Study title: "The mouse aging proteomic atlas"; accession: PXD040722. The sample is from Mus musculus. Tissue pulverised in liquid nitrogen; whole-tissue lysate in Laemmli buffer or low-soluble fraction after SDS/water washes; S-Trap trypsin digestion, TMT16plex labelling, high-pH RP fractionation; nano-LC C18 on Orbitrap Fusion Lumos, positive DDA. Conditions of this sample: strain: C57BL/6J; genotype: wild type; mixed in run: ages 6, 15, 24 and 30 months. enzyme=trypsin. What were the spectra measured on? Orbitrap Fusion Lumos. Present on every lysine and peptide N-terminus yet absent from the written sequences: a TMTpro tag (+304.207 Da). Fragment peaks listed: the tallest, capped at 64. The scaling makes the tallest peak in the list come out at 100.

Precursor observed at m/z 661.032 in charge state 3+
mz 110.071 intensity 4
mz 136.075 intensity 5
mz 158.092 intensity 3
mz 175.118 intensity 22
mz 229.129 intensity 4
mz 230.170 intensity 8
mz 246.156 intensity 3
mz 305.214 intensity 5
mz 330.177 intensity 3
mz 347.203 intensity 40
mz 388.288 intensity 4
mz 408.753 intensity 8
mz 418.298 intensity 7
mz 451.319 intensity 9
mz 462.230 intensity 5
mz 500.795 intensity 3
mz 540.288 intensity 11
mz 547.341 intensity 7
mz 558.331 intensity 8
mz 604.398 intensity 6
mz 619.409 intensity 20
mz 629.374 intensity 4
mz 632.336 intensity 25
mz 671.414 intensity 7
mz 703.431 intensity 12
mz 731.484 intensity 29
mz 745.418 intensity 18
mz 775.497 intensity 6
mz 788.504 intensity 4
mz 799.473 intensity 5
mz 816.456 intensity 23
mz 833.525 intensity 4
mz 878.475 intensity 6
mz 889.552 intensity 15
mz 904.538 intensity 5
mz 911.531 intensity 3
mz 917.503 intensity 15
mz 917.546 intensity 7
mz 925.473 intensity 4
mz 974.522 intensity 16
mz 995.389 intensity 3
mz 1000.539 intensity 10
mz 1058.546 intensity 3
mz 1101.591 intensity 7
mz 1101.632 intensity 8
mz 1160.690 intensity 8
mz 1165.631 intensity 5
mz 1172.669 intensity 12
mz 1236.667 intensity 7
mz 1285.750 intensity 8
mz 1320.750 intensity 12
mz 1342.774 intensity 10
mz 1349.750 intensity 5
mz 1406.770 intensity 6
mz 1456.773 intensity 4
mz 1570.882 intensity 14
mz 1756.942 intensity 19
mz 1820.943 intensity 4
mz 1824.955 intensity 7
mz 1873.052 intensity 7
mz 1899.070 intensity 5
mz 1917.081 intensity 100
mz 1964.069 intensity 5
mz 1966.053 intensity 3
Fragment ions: {"y1": 175.118, "y2": 246.156, "y3": 347.203, "y4": 462.230, "y6": 632.336, "y7": 745.418, "y8": 816.456, "y9": 917.503, "b5^2+": 408.753, "b6": 917.546, "b8": 1165.631, "b9": 1236.667, "b10": 1349.750, "b11": 1406.770, "y1-17": 158.092, "y2-17": 229.129, "y3-17": 330.177, "y10-64": 1000.539, "y11-64": 1101.591, "y15-64": 1456.773, "b3-17": 558.331, "b4-17": 671.414, "b5-17": 799.473, "b8-64": 1101.632, "b9-64": 1172.669, "b10-64": 1285.750, "b11-64": 1342.774, "b13-64": 1570.882, "a6": 889.552, "tag ion": 305.214}
Top hit: RGGLQTM(+15.99)TALGIDTAR (0.99)
Elemental formula: C76[13C]7H146N24[15N]2O27S | From protein: Integrin alpha-1 (Itga1, Q3V3R4) | Position in protein: 243-258 | Taxon: Mus musculus | Measured neutral mass: 1980.074 Da | Order not fixed by the main ion series: R1-Q5